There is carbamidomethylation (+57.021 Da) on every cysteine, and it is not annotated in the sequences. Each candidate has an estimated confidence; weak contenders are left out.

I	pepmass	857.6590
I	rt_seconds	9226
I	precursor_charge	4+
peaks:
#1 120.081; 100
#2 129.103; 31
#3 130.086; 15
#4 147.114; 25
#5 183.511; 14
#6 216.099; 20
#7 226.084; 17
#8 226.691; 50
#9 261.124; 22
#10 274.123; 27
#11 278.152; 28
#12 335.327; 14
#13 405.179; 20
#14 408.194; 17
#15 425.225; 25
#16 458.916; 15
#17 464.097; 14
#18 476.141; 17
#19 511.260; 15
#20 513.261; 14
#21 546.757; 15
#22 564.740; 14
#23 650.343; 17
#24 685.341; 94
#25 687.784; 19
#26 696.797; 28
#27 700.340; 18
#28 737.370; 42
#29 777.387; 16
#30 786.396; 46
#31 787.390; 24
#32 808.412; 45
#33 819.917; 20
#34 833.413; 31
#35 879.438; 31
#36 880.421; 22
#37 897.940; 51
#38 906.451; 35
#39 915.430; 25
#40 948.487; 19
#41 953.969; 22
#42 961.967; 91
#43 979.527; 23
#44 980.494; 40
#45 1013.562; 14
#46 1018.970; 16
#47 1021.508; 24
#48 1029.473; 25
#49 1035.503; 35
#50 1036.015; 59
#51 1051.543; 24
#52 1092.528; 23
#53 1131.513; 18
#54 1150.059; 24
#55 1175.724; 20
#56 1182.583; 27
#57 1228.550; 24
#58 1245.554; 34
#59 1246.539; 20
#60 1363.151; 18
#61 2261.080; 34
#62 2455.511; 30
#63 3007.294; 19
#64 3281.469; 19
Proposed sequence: KASFEEASNQLIN(-nh3)HIEQFLDTNETPYFMK
Confidence: 30%
Next best: something unlisted 70%
Precursor neutral mass: 3426.607 Da
Peak annotations:
120.081 → imm(F)
129.103 → y1-H2O
130.086 → y1-NH3
147.114 → y1
261.124 → y2-NH3
278.152 → y2
405.179 → internal EQF
408.194 → y3-NH3
425.225 → y3
546.757 → b10++
685.341 → y5
786.396 → y6
833.413 → b15++
897.940 → b16++
915.430 → y7
961.967 → b17++
1029.473 → y8
1035.503 → b18++
1245.554 → y10
1363.151 → b24-H2O++
3281.469 → b28

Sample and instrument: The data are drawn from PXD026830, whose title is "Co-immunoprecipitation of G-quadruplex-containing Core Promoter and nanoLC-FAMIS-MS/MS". In terms of species, the sample is from Homo sapiens. Conditions of this sample: strain: HEK293T; material: nuclear extract; extract: pull-down with biotinylated G4-containing core promoter DNA; treatment: vehicle (DMSO). Digest: trypsin. Fragmentation by HCD; spectra measured on Orbitrap Exploris 480.